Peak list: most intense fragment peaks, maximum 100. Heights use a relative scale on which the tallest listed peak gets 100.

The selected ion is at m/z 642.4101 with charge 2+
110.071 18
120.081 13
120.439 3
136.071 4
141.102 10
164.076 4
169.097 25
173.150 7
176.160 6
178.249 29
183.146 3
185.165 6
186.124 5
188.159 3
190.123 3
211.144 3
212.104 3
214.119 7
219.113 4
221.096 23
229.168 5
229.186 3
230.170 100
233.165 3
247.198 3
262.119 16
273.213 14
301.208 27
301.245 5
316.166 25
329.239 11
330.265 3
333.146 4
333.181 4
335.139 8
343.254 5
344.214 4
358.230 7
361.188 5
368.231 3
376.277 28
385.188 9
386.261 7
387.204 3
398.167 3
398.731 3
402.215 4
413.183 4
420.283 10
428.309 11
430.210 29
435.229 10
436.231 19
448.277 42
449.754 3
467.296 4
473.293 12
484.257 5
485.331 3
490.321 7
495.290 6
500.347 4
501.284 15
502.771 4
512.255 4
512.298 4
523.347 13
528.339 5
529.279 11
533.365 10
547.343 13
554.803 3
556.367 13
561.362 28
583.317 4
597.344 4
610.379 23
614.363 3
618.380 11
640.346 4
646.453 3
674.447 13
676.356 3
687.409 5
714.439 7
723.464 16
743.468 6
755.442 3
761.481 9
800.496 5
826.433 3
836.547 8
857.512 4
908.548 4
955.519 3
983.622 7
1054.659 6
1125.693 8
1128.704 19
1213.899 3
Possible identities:
- [TMT6plex]-AFIISFK[TMT6plex] (confidence 99%)
Formula: C58[13C]8H104N10[15N]2O13 | Calculated monoisotopic mass: 1282.8055 Da | Mass error: +0.1 ppm | Intensity explained: 39% | Cleavages seen: 6 of 6 | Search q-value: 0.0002 | Source protein: Phosphopantothenate--cysteine ligase (PPCS, Q9HAB8) | Location: 225-231 | Measured neutral mass: 1282.806 Da | Residues the ladder does not order: none
Matched peaks: 376.28 y1 +K[TMT6plex] | 523.35 y2 +F | 610.38 y3 +S | 723.46 y4 +I | 836.55 y5 +I | 983.62 y6 +F | 301.21 b1 +[TMT6plex]-A | 448.28 b2 +F | 561.36 b3 +I | 674.45 b4 +I | 761.48 b5 +S | 908.55 b6 +F | 743.47 b5-H2O | 273.21 a1 | 420.28 a2 | 533.37 a3 | 646.45 a4 | 120.08 immonium F | 230.17 whole tag

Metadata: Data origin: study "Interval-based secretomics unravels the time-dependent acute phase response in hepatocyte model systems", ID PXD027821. The sample analysed here came from Homo sapiens. Experimental condition: material: secretome (cell culture supernatant). Enzyme: trypsin. The instrument was Q Exactive.